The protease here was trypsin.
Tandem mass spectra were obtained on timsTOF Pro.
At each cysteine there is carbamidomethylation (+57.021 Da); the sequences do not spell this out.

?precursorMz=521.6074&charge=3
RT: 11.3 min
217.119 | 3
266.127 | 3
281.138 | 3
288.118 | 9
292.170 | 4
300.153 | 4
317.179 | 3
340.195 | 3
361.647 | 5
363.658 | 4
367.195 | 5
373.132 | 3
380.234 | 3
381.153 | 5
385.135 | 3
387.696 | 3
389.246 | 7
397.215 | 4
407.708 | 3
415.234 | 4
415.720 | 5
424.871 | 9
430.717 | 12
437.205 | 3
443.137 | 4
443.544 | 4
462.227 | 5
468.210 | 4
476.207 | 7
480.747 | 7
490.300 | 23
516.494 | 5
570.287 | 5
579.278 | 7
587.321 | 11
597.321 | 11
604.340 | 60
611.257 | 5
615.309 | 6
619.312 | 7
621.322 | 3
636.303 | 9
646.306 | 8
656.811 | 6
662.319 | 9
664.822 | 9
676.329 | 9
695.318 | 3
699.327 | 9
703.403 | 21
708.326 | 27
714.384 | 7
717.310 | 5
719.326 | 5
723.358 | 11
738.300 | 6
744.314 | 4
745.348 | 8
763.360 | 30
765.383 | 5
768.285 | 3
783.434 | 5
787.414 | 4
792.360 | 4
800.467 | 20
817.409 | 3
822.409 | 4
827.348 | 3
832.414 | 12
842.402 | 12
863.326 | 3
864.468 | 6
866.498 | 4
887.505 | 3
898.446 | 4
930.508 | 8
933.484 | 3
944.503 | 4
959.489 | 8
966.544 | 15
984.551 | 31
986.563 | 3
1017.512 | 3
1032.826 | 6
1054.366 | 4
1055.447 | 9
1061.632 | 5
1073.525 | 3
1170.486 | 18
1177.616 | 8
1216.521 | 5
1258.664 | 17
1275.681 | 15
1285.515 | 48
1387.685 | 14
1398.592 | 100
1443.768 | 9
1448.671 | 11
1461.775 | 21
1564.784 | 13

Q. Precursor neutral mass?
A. 1561.800 Da, obtained as 3 × (m/z − 1.00728).

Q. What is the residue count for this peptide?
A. It has 14 residues.

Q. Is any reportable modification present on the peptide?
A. No, none to report.

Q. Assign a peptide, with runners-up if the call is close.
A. TGEYKPSPVNTLTR
Estimated probability: 99%

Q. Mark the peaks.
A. 389.246 -> y3 +LTR, 490.300 -> y4 +T, 604.340 -> y5 +N, 703.403 -> y6 +V, 800.467 -> y7 +P, 887.505 -> y8 +S, 984.551 -> y9 +P, 1275.681 -> y11 +YK, 1461.775 -> y13 +GE, 288.118 -> b3 +TGE, 579.278 -> b5 +YK, 676.329 -> b6 +P, 763.360 -> b7 +S, 430.717 -> b8++ +P, 959.489 -> b9 +V, 1073.525 -> b10 +N, 587.321 -> y5-NH3, 783.434 -> y7-NH3, 966.544 -> y9-H2O, 1258.664 -> y11-NH3, 1443.768 -> y13-H2O, 281.138 -> b5-H2O++, 745.348 -> b7-H2O, 842.402 -> b8-H2O